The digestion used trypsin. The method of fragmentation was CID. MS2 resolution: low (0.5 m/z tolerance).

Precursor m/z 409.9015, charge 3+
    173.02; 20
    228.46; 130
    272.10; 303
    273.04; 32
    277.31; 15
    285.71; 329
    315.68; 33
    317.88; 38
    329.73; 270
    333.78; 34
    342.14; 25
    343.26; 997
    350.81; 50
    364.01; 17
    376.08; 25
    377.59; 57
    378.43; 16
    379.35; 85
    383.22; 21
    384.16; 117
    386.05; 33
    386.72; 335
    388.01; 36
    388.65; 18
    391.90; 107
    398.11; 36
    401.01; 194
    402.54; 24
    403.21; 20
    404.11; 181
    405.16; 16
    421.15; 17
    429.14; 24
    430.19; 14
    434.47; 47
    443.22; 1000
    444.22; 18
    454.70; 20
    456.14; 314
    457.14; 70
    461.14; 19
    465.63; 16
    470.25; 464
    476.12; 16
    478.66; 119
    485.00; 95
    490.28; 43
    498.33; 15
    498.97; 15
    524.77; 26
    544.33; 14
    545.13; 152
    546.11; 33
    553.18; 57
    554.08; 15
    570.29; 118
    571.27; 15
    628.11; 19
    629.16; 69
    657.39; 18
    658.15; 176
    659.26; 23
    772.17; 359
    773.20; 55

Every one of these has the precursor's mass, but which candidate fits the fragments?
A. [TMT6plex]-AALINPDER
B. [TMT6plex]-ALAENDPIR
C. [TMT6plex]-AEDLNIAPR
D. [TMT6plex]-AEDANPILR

C, [TMT6plex]-AEDLNIAPR.

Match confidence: 0.99
Assigned peaks: 272.10 is y2, 343.26 is y3, 456.14 is y4, 228.46 is y4^2, 570.29 is y5, 285.71 is y5^2, 342.14 is y6^2, 545.13 is b3, 658.15 is b4, 329.73 is b4^2, 772.17 is b5, 386.72 is b5^2, 443.22 is b6^2, 478.66 is b7^2, 377.59 is b5-18^2, 404.11 is parent-18^3, 457.14 is y4 13C, 546.11 is b3 13C, 571.27 is y5 13C, 659.26 is b4 13C, 773.20 is b5 13C